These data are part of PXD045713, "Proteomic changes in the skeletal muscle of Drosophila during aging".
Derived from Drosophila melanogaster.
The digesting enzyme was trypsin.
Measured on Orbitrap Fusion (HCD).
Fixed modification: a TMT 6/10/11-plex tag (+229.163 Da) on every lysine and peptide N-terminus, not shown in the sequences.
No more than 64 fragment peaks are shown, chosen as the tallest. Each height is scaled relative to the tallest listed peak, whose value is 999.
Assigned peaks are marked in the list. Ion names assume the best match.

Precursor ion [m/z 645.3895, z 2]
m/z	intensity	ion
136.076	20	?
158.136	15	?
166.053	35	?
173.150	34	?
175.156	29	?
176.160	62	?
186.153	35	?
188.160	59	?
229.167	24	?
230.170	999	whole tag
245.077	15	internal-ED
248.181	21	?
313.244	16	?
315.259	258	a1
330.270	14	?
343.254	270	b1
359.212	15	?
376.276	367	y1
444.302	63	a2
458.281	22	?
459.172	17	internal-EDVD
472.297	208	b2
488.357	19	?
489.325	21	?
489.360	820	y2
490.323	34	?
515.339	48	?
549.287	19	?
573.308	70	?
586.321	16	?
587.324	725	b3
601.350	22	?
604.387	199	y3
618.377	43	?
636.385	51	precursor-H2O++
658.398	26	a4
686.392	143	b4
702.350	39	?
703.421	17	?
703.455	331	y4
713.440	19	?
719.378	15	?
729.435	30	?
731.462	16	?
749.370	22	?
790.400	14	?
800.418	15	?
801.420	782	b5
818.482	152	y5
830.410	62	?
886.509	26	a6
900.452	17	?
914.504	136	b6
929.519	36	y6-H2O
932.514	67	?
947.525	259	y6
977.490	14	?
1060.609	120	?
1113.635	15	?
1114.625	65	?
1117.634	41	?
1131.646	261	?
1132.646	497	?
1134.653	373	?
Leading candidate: IEDVDLK
Match confidence: very high, 99%
Mods: only the fixed ones
Molecular formula: C52[13C]8H102N10[15N]2O18
Monoisotopic mass: 1288.7644 Da
Explained intensity: 71%
Protein match: LD03592p (Snap29, Q9W1I8)
Protein's organism: Drosophila melanogaster
Order not fixed by the main ion series: none